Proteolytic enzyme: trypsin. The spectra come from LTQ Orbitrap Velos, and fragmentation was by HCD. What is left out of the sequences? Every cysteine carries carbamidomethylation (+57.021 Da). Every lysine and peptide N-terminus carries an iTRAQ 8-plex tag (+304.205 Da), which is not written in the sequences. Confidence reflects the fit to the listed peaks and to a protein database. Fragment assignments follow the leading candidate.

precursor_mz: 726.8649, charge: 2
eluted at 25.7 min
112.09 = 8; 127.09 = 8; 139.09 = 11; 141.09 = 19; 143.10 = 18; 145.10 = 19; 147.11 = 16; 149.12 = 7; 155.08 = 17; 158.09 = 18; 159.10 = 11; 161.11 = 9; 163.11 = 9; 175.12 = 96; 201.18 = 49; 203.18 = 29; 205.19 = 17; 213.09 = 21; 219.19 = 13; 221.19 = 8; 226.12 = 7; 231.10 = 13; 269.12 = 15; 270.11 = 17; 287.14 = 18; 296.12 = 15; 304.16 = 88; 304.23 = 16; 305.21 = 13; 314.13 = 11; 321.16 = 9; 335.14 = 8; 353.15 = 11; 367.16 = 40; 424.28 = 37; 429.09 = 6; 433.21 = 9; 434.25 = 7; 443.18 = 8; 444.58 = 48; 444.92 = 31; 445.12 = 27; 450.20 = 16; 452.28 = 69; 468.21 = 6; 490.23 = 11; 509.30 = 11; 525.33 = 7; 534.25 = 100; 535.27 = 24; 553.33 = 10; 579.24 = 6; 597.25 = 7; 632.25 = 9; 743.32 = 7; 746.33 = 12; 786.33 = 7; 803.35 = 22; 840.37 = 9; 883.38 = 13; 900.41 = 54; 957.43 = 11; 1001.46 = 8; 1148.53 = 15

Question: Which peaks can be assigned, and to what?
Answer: 112.09: immonium R-NH3 | 127.09: int(PG-CO) | 155.08: int(PG) | 158.09: y1-NH3 | 175.12: y1 | 213.09: int(PD) | 231.10: int(TE) | 270.11: int(GPD) | 287.14: y2-NH3 | 296.12: int(PDT-H2O) | 304.16: y2 | 305.21: whole tag | 314.13: int(PDT) | 367.16: int(PGPD) | 424.28: a1 | 433.21: y3 | 443.18: int(PDTE) | 452.28: b1 | 468.21: int(PGPDT) | 525.33: a2 | 534.25: y4 | 553.33: b2 | 597.25: int(PGPDTE) | 632.25: y5-NH3 | 746.33: y6 | 786.33: y7-NH3 | 803.35: y7 | 883.38: y8-NH3 | 900.41: y8 | 1001.46: y9

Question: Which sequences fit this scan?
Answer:
* FTPGPDTEER 99%

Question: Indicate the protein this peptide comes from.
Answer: Thiamine-triphosphatase (Thtpa, Q8CGV7, Rattus norvegicus), residues 12 to 21.

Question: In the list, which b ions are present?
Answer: b1 and b2.